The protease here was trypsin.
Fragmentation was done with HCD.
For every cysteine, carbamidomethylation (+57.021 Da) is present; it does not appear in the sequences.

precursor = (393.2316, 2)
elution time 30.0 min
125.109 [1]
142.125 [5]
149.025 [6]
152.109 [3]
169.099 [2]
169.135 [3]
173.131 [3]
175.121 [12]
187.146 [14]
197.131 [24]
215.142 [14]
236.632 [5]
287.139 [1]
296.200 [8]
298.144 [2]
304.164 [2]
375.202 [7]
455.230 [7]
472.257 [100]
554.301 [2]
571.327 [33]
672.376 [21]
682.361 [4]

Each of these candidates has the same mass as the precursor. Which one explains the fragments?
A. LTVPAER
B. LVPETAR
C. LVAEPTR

LTVPAER (A).

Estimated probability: 99%
Labelled peaks: 169.099 internal PA, 175.121 y1, 187.146 a2, 197.131 b2-H2O, 215.142 b2, 236.632 y4 2+, 287.139 y2-NH3, 296.200 b3-H2O, 298.144 internal PAE, 304.164 y2, 375.202 y3, 455.230 y4-NH3, 472.257 y4, 554.301 y5-NH3, 571.327 y5, 672.376 y6